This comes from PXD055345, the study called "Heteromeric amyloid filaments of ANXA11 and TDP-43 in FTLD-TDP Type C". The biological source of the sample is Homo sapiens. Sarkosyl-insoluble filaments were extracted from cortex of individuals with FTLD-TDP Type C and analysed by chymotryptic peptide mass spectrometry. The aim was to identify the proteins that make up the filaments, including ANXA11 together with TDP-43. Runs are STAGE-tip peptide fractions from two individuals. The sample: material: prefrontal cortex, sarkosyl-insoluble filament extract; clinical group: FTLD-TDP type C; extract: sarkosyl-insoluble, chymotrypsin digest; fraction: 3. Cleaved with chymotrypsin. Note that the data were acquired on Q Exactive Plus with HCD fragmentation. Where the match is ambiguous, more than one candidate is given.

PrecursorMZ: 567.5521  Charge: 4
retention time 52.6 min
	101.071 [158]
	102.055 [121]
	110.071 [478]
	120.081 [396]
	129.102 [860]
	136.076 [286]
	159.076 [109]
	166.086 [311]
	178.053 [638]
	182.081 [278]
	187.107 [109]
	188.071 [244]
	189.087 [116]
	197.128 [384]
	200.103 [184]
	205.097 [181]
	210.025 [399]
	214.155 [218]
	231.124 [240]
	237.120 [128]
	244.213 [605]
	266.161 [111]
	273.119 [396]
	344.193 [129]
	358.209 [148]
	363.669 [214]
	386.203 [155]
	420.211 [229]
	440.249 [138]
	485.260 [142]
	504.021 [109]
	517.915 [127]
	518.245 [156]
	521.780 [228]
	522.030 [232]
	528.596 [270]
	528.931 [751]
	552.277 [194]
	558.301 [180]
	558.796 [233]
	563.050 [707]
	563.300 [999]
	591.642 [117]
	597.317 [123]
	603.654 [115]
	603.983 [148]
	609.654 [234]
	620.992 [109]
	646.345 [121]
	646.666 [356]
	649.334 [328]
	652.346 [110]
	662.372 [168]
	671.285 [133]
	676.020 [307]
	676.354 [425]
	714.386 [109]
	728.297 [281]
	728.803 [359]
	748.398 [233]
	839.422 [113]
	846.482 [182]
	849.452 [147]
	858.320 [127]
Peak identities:
166.09,y1
237.12,y2
714.39,y12++
849.45,y15++
609.65,y16+++
652.35,y17+++
676.02,y18+++
552.28,b5-H2O
839.42,b15-NH3++
101.07,a1
214.16,a2
563.05,precursor-H2O++++
563.30,precursor-NH3++++
102.06,E immonium
110.07,H immonium
120.08,F immonium
676.35,y18+++ iso1
Potential peptides: {"QLAQEAAQKRLQAEEKAHAF": "90%"}
Formula: C98H159N31O31 | Intensity explained: 31% | Bond coverage: 7 of 19 | From protein: Plectin (PLEC, Q15149) | Location: 2174-2193 | Precursor neutral mass: 2266.179 Da | Order taken from the database: Q1-L2, A6-Q8, K9-H18